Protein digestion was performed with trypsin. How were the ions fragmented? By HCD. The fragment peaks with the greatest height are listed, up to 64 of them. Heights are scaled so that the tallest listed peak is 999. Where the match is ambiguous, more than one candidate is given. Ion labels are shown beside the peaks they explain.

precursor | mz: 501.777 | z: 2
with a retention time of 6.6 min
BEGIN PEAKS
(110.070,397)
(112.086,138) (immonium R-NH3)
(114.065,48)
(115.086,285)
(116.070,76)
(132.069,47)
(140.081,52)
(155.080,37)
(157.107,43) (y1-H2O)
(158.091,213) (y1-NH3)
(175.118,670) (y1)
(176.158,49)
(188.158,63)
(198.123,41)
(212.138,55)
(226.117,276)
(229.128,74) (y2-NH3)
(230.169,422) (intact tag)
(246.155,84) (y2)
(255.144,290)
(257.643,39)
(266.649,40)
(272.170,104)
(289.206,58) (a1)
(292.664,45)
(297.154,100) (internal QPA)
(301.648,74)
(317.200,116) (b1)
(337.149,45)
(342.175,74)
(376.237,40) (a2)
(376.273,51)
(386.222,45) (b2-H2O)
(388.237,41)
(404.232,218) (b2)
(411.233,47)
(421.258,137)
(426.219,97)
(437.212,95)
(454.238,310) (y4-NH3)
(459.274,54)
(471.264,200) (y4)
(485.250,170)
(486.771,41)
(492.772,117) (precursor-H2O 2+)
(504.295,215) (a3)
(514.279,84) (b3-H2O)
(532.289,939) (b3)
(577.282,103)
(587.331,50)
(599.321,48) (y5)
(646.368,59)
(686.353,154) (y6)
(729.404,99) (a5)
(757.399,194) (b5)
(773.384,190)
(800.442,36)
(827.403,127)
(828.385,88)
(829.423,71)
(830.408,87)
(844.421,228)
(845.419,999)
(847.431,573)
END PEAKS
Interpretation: [TMT6plex]-SSQQPAR, probability 95%
PTMs: a TMT 6/10/11-plex tag on the N-terminus
Elemental formula: C38[13C]4H72N13[15N]O14
Monoisotopic mass: 1001.5457 Da
Bond coverage: 5 of 6
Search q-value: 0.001
Observed mass: 1001.539 Da
Order not shown by the fragments: Q4-P5